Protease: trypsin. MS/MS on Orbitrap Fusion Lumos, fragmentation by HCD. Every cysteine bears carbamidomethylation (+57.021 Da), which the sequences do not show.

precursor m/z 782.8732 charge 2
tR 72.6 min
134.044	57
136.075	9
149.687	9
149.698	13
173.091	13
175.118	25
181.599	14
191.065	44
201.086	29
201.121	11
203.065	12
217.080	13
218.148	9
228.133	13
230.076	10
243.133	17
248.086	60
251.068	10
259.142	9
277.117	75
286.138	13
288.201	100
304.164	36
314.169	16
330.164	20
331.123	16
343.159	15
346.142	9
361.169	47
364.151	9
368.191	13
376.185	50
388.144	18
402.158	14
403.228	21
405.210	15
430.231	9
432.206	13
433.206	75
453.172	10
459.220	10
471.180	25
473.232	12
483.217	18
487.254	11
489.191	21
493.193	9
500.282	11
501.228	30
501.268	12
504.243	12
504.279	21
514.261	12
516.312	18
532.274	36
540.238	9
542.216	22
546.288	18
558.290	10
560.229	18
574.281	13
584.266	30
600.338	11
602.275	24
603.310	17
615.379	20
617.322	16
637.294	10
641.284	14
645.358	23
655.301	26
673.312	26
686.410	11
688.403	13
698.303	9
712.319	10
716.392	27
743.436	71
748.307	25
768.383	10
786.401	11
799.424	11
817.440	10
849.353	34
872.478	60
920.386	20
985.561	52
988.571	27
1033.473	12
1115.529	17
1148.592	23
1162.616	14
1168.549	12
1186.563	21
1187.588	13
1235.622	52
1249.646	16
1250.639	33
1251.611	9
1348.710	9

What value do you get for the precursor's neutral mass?
M = (m/z − 1.00728) × 2 = 1563.732 Da.

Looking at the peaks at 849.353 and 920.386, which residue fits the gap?
Subtraction gives 71.033, which matches the residue mass of alanine (A) (71.037).

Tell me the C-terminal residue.
Aspartate (D)

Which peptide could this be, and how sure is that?
GVFEVLATGGDSALGGD (prob. 0.99)

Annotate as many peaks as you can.
433.206 b4+
248.086 y3+
134.044 y1+
376.185 VFE internal
361.169 y4+
191.065 y2+
304.164 b3+
532.274 b5+
849.353 y10+
501.228 y6-H2O+
716.392 b7+
748.307 y9+
645.358 b6+
504.279 a5+
1186.563 b13-H2O+
920.386 y11+
1115.529 b12-H2O+
331.123 TGGD internal
343.159 y4-H2O+
405.210 a4+
432.206 y5+
688.403 a7+
228.133 LGG internal
1033.473 y12+
514.261 b5-H2O+
799.424 b8-H2O+
230.076 y3-H2O+
817.440 b8+

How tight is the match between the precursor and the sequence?
Calculation gives m/z 782.8781, hence an error of -6.3 ppm.

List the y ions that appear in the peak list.
y1, y2, y3, y4, y5, y9, y10, y11 and y12.

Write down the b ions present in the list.
b3, b4, b5, b6, b7 and b8.